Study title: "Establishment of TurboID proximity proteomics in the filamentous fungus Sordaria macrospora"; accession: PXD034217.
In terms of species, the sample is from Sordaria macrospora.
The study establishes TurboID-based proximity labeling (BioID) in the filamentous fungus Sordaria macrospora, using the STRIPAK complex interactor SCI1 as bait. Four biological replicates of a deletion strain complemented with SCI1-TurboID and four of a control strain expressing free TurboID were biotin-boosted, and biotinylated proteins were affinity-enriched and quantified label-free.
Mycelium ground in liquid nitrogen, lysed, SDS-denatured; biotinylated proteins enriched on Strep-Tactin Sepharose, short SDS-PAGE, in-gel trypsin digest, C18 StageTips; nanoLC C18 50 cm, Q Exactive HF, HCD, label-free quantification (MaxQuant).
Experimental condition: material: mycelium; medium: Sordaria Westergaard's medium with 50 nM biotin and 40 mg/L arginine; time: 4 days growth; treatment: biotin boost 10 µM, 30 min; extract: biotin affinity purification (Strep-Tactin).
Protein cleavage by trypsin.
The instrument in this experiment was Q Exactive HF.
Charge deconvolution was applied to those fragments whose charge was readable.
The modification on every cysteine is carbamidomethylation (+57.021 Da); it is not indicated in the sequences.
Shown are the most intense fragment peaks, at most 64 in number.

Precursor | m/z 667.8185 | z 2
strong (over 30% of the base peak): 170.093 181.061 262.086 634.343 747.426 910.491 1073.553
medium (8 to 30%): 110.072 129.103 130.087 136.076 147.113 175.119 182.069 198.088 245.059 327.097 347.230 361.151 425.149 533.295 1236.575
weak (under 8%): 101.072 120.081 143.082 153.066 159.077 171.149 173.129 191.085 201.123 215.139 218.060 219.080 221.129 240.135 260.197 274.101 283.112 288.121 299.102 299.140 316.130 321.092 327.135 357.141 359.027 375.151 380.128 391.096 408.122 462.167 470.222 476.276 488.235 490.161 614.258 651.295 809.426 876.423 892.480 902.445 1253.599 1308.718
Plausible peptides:
#1 NM(ox)YYITGESIK	99%
Chemical formula: C59H91N13O20S | Theoretical neutral mass: 1333.6224 Da | Error: +0.0 ppm | Share of listed intensity explained: 67% | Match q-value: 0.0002 | Protein: Histidine kinase/HSP90-like ATPase domain-containing protein (SMACR_04445, A0A8S8ZWW4) | Protein positions: 469-479 | Observed mass: 1333.622 Da | Residues the ladder does not order: N1-M2
Peak labels:
147.113	y1
260.197	y2
347.230	y3
476.276	y4
533.295	y5
634.343	y6
747.426	y7
910.491	y8
1073.553	y9
262.086	b2
425.149	b3
129.103	y1-H2O
130.087	y1-NH3
892.480	y8-H2O
198.088	b2-CH4SO
245.059	b2-NH3
361.151	b3-CH4SO
408.122	b3-NH3
159.077	int. TG
173.129	int. SI-CO
201.123	int. SI
215.139	int. IT
274.101	int. GES
288.121	int. TGE
299.140	int. YY-CO
327.135	int. YY
375.151	int. TGES
136.076	imm. Y